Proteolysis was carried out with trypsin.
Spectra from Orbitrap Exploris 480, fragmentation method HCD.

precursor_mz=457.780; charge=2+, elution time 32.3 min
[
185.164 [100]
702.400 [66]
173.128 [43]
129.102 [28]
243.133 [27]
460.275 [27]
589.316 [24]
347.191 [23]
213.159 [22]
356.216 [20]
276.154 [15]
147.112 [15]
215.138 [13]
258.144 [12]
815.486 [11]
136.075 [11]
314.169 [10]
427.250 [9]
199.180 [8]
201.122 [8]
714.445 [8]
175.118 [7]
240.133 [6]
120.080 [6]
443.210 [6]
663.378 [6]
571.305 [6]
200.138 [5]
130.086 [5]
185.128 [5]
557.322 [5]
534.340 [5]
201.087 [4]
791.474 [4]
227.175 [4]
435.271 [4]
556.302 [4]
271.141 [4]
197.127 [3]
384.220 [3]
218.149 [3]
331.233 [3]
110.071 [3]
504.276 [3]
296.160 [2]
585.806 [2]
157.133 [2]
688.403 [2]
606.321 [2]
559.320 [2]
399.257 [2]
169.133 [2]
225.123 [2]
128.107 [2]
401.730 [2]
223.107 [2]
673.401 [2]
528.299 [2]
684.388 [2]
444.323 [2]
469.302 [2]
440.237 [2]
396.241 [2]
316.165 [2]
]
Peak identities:
147.112 → y(1) +K
276.154 → y(2) +E
347.191 → y(3) +A
460.275 → y(4) +L
589.316 → y(5) +E
702.400 → y(6) +I
815.486 → y(7) +I
213.159 → b(2) +VI
129.102 → y(1)-H2O
130.086 → y(1)-NH3
258.144 → y(2)-H2O
571.305 → y(5)-H2O
684.388 → y(6)-H2O
185.164 → a(2)
157.133 → internal-LA-CO
185.128 → internal-LA
199.180 → internal-II-CO
201.087 → internal-AE
215.138 → internal-IE-CO
225.123 → internal-IE-H2O
227.175 → internal-II
243.133 → internal-IE
296.160 → internal-ELA-H2O
314.169 → internal-ELA
356.216 → internal-IIE
427.250 → internal-IELA
443.210 → internal-ELAE
469.302 → internal-IIEL
Best candidate: VIIELAEK
Est. probability: 99%
Cleavages seen: 7 of 7
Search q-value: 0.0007
Observed mass: 913.545 Da